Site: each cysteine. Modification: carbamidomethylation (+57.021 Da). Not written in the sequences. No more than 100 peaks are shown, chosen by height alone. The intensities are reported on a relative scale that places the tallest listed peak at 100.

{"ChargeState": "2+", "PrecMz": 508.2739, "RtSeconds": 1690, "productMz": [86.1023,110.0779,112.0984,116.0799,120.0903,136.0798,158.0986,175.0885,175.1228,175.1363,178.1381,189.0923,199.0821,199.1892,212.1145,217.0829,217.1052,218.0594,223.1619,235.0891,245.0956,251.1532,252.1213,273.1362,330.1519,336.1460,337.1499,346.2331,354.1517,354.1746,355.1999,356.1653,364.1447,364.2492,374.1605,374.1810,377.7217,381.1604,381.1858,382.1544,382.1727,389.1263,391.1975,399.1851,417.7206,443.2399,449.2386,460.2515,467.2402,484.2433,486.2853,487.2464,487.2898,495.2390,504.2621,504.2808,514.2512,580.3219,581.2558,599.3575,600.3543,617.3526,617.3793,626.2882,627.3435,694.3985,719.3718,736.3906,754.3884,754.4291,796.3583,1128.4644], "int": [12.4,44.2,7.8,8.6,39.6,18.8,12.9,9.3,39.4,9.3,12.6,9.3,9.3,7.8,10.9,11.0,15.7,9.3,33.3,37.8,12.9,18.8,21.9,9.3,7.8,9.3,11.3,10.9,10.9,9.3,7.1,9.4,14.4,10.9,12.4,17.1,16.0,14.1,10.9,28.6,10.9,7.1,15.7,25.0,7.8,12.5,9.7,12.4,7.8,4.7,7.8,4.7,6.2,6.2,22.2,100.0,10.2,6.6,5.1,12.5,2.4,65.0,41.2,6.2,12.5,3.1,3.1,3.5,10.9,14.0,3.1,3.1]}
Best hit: FNHIITDR (0.99)
Chemical formula: C45H70N14O13
Calculated monoisotopic mass: 1014.5247 Da
Precursor error: +8.4 ppm
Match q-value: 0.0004
Source protein: 6,7-dimethyl-8-ribityllumazine synthase (ribH, O24854)
Protein positions: 23-30
Neutral mass: 1014.533 Da
Fragment assignments: 175.1228 is y1, 391.1975 is y3, 504.2808 is y4, 617.3526 is y5, 754.4291 is y6, 377.7217 is y6++, 399.1851 is b3, 487.2464 is y4-NH3, 599.3575 is y5-H2O, 245.0956 is b2-NH3, 382.1544 is b3-NH3, 495.2390 is b4-NH3

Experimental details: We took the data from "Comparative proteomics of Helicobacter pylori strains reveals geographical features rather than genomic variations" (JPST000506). Sample conditions: organism: Helicobacter pylori. The enzyme used for digestion was trypsin.